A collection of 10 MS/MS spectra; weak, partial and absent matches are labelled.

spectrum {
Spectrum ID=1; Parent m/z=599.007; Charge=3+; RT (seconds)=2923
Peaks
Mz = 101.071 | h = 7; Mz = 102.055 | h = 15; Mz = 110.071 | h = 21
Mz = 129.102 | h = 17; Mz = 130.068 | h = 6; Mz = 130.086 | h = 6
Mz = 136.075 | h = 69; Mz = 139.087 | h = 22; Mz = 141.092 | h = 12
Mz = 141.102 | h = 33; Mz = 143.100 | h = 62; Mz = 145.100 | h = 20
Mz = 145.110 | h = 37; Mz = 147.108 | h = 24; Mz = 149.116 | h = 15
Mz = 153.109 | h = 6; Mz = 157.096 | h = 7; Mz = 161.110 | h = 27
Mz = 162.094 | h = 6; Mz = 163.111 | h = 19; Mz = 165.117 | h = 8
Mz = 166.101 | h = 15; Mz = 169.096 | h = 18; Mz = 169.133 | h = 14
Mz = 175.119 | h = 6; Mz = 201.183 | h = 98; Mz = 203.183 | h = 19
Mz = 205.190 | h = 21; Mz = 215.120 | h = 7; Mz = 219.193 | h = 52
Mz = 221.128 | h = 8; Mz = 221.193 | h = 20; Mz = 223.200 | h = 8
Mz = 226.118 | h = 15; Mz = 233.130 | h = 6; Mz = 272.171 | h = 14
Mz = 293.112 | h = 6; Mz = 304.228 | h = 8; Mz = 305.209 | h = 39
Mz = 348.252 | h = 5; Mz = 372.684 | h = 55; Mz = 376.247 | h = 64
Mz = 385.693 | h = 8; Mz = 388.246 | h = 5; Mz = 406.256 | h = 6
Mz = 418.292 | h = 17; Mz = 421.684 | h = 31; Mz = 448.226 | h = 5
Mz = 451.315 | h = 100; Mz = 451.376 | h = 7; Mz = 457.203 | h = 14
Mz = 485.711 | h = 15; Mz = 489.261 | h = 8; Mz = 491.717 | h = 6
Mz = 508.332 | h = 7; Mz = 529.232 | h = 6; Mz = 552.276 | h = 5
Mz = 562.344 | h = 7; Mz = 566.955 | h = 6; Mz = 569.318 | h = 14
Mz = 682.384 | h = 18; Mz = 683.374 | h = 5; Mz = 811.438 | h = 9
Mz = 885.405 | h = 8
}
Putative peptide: [+304.2054]-TYIEYEIQK[+304.2054]
P(correct): 25%
Peak annotations:
mz,ion
101.071,Q immonium
102.055,E immonium
136.075,Y immonium
406.256,b1
451.315,y1
562.344,y2-NH3
569.318,b2
811.438,b4

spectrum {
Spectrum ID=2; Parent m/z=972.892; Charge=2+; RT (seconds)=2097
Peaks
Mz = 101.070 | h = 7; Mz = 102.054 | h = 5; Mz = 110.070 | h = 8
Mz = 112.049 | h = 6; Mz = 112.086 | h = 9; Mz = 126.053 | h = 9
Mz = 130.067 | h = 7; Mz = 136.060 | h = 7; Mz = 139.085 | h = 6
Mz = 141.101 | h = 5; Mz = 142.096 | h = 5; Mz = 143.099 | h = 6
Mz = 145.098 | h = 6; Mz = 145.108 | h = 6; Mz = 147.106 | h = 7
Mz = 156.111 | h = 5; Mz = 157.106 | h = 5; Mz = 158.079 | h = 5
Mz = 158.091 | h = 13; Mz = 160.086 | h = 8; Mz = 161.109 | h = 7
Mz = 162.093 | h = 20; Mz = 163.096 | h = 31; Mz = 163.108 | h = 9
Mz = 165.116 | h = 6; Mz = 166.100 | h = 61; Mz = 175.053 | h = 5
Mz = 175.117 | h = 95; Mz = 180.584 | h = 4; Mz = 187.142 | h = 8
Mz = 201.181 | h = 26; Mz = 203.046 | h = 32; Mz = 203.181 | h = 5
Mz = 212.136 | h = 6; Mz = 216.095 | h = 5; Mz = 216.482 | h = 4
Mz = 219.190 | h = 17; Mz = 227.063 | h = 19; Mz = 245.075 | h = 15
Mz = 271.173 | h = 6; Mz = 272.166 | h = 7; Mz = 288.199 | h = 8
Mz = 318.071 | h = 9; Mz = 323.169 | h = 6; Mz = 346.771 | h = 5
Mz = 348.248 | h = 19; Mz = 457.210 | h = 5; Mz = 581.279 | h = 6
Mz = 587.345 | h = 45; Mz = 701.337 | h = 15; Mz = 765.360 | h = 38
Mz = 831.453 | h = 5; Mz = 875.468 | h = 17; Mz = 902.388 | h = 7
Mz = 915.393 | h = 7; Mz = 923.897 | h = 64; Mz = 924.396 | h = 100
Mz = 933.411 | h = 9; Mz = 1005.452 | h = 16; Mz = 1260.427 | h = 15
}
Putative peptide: [+42.0106]-C[+57.0215]DEGS[+79.9663]IREC[+57.0215]EPTTLR
P(correct): 80%
Peak annotations:
mz,ion
102.054,E immonium
112.086,R-NH3 immonium
157.106,y1-H2O
158.091,y1-NH3
175.053,a1
175.117,y1
203.046,b1
271.173,y2-NH3
288.199,y2
318.071,b2
581.279,y9(2+)
587.345,y5
765.360,y13-H3PO4(2+)
923.897,prec-H3PO4(2+)
924.396,prec-H3PO4(2+)+i
1005.452,y8

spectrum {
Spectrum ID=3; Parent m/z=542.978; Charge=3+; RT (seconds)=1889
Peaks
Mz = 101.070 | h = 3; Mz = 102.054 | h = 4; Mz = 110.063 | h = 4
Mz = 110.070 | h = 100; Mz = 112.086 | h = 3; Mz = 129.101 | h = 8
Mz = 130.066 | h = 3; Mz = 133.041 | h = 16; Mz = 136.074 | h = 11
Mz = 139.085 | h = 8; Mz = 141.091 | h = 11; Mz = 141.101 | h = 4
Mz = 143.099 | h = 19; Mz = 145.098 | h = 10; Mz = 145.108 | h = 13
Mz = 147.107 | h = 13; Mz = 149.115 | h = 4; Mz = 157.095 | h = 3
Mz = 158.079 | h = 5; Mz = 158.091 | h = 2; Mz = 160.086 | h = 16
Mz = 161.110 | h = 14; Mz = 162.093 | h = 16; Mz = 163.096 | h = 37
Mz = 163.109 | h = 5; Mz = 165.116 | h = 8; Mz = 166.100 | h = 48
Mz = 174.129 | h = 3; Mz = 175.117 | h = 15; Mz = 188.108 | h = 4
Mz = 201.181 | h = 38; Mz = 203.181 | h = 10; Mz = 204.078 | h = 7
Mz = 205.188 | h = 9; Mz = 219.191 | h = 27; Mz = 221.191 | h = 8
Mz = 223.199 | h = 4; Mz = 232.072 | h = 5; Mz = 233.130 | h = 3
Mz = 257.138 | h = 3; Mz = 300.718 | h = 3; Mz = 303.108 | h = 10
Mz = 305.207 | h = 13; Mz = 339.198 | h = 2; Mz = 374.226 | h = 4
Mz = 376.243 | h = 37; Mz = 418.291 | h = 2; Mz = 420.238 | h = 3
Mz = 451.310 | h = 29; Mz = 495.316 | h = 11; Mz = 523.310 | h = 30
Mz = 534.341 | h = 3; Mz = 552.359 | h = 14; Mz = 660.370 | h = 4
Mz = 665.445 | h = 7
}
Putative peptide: [+304.2054]-AFHC[+57.0215]AAITK[+304.2054]
P(correct): 65%
Peak annotations:
mz,ion
110.070,H immonium
133.041,C(cam) immonium
303.108,C[+57.0215]AA internal
305.207,intact tag
376.243,b1
451.310,y1
495.316,a2
523.310,b2
534.341,y2-H2O
552.359,y2
660.370,b3
665.445,y3

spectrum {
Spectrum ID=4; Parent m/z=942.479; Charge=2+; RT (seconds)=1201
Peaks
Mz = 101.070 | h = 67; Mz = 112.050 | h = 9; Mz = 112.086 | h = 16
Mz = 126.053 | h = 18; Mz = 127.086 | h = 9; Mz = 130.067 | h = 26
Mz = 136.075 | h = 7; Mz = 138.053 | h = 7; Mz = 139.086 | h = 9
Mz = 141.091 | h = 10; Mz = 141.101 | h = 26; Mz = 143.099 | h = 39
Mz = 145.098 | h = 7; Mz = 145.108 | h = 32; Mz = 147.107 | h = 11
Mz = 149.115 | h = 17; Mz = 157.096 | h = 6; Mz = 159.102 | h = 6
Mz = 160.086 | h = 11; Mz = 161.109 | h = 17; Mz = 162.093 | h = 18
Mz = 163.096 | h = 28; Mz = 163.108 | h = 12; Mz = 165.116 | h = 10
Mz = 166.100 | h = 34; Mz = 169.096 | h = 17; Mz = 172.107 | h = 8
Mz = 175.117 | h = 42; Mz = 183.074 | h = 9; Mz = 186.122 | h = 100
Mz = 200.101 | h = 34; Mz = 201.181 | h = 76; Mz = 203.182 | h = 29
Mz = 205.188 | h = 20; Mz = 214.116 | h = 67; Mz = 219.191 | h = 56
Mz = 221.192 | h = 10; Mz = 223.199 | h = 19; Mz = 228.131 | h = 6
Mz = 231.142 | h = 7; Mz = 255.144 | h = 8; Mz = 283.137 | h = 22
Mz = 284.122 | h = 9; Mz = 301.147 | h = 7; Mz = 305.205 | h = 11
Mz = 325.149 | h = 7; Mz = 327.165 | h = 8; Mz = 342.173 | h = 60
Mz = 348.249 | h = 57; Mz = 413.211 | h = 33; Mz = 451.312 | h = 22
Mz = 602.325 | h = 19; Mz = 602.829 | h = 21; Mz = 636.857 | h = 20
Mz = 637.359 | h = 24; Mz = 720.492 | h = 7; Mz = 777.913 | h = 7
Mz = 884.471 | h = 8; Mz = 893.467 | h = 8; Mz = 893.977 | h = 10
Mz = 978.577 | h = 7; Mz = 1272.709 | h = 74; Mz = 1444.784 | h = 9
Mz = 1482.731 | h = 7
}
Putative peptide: none found

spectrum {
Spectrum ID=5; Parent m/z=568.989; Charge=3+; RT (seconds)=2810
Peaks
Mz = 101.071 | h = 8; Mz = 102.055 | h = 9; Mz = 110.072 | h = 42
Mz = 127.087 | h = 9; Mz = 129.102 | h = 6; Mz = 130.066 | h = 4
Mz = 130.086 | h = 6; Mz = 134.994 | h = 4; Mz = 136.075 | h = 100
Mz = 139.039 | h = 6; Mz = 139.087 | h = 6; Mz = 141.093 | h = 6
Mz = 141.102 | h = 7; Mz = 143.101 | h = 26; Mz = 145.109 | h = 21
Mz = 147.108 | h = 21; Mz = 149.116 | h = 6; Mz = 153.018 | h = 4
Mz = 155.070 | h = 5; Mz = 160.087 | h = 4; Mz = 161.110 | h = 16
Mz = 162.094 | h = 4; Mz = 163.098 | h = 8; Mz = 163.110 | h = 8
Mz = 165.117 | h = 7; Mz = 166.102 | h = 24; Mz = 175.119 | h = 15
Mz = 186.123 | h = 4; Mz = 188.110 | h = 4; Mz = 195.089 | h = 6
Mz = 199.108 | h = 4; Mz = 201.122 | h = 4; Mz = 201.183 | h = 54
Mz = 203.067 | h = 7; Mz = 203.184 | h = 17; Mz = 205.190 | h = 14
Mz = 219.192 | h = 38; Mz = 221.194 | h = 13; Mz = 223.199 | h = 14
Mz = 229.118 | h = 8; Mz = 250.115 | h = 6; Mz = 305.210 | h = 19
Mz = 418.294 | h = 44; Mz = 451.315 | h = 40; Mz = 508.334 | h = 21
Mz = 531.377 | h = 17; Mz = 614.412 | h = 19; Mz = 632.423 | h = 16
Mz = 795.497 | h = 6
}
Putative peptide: [+304.2054]-LITYASDEGK[+304.2054]
P(correct): 70%
Peak annotations:
mz,ion
102.055,E immonium
136.075,Y immonium
305.210,intact tag
418.294,b1
451.315,y1
508.334,y2
531.377,b2
614.412,b3-H2O
632.423,b3

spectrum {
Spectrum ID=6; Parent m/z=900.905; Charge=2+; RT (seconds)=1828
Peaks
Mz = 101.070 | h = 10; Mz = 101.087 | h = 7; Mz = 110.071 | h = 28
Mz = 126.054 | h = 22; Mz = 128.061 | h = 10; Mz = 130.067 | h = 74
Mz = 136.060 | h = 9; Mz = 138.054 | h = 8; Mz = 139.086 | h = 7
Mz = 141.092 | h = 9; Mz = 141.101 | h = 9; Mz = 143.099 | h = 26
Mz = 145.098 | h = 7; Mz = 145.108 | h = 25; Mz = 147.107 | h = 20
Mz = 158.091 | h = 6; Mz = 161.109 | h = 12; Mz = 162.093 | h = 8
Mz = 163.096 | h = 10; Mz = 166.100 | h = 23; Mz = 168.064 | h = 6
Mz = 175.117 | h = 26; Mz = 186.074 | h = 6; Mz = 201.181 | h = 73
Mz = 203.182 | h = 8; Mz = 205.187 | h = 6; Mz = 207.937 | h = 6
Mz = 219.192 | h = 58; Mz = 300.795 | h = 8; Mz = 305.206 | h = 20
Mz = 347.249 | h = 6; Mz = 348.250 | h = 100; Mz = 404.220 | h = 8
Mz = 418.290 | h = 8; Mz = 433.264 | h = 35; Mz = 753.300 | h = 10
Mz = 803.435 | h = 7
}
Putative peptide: no peptide assigned

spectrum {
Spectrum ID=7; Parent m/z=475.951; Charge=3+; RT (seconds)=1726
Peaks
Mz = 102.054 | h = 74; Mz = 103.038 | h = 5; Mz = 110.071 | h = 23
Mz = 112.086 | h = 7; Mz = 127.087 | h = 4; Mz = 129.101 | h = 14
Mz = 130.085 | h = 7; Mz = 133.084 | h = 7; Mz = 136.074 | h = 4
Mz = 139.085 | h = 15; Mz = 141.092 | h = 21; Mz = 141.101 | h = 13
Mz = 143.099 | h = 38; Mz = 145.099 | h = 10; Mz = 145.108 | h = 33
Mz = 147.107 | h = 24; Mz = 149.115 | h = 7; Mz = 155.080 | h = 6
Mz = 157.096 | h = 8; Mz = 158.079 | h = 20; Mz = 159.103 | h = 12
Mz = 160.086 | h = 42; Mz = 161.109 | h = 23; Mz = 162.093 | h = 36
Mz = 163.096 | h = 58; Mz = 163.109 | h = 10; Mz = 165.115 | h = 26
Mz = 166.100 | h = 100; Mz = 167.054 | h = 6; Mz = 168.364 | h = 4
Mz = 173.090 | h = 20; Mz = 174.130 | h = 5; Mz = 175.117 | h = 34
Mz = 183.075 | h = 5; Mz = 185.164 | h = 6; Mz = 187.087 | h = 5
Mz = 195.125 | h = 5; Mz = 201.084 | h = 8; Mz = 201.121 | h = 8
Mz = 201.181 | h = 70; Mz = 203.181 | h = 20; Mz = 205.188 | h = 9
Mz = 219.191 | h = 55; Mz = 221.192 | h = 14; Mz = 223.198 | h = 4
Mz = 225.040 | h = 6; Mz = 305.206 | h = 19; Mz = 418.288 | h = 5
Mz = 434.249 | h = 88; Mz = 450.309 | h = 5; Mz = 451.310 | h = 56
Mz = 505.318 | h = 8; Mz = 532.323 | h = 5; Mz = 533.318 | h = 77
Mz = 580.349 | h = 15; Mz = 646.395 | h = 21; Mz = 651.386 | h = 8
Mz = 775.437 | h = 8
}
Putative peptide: [+304.2054]-EVIEAEK[+304.2054]
P(correct): 35%
Peak annotations:
mz,ion
102.054,E immonium
305.206,intact tag
434.249,b1
451.310,y1
505.318,a2
533.318,b2
580.349,y2
646.395,b3
651.386,y3
775.437,b4

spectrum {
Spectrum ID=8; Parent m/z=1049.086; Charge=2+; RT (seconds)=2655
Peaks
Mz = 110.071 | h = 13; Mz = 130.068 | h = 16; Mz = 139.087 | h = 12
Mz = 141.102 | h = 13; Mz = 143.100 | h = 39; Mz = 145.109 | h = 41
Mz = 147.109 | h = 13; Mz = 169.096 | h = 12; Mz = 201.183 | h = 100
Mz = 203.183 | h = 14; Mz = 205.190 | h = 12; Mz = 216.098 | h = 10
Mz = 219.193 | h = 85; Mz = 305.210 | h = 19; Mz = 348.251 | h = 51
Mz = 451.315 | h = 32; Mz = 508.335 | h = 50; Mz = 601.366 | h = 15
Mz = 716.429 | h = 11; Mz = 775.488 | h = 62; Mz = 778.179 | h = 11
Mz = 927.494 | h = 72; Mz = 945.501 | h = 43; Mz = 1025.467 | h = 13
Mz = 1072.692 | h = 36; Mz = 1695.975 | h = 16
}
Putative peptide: unknown

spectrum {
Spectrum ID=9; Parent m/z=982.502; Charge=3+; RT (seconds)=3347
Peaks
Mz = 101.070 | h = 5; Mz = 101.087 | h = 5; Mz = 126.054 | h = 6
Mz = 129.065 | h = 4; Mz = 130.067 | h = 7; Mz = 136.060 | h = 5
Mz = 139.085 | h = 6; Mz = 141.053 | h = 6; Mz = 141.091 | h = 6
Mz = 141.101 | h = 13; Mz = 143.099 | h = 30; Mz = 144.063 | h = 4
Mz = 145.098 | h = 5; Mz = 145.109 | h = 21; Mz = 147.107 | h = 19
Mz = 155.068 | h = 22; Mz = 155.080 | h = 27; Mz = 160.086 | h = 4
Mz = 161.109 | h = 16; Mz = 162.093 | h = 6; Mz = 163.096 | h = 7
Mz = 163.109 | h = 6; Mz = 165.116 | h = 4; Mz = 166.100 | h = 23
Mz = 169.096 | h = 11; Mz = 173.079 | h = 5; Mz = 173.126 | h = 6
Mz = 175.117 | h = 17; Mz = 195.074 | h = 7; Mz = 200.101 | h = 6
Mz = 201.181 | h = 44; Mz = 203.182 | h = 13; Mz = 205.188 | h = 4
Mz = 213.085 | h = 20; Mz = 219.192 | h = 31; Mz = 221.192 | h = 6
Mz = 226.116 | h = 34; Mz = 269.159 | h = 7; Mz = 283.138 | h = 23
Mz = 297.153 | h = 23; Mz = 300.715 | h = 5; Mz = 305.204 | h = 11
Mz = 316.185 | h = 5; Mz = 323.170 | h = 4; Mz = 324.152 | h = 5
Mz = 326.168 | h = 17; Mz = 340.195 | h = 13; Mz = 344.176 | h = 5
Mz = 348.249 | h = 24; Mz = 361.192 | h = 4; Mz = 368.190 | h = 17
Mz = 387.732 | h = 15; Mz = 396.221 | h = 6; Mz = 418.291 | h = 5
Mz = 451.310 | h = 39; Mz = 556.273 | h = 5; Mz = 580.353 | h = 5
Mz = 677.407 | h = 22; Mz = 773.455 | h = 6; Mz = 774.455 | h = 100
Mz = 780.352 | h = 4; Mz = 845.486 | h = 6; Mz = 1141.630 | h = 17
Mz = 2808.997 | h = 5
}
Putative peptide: [+42.0106]-TSIPANLSSNNVAGAAT[+79.9663]LPGAAAPPEK[+304.2054]
P(correct): 30%
Competing matches: [+42.0106]-TSIPANLS[+79.9663]SNNVAGAATLPGAAAPPEK[+304.2054], 30%; [+42.0106]-TSIPANLSS[+79.9663]NNVAGAATLPGAAAPPEK[+304.2054], 20%; [+42.0106]-TS[+79.9663]IPANLSSNNVAGAATLPGAAAPPEK[+304.2054], 5%
Localization is not certain.
Species: Drosophila melanogaster
Peak annotations for the leading candidate:
mz,ion
144.063,b1
200.101,AGA internal
213.085,b2-H2O
226.116,PGA internal
283.138,PAN internal
297.153,PGAA internal
316.185,a3
324.152,PPE internal
326.168,b3-H2O
344.176,b3
368.190,PGAAA internal
387.732,y4(2+)
396.221,IPAN internal
451.310,y1
580.353,y2
677.407,y3
774.455,y4
845.486,y5
1141.630,y9

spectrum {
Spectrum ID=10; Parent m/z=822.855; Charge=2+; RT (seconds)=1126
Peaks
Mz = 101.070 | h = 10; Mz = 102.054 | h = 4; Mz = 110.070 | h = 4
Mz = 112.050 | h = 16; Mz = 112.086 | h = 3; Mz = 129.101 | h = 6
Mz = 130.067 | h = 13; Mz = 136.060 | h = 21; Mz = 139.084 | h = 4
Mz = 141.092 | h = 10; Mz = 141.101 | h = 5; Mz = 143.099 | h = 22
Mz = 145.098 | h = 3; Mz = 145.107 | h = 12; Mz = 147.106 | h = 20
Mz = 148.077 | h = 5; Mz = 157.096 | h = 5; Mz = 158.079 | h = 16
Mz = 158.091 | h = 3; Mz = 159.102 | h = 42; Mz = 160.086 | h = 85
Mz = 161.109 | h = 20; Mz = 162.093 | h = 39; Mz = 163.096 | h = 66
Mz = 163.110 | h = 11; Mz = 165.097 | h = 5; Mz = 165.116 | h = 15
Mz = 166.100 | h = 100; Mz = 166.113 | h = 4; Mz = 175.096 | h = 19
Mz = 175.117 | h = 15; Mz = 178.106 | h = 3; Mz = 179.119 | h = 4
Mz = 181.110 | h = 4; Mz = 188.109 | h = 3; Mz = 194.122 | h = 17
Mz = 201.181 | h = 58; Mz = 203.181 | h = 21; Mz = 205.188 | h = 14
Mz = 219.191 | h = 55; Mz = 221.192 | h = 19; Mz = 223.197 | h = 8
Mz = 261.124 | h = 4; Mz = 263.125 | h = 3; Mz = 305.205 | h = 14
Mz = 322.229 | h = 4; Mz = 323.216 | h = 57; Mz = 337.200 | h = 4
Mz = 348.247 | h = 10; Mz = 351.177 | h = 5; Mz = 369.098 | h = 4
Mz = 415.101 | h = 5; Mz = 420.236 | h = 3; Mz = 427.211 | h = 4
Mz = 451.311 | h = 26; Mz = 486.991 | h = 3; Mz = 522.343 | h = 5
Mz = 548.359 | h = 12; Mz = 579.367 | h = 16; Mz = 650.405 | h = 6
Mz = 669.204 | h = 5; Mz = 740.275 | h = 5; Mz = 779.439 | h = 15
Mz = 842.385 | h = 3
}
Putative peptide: none found

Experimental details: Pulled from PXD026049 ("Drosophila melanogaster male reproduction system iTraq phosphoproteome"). The sample is from Drosophila melanogaster. Conditions of this sample: material: male reproductive system (testis, accessory gland, ejaculatory duct, ejaculatory bulb); extract: TiO2 phosphopeptide enrichment; mixed conditions: Wolbachia wMel-infected and uninfected males, 3 replicates each. Proteins were digested with trypsin. Spectra were acquired by HCD fragmentation; the instrument was Q Exactive HF.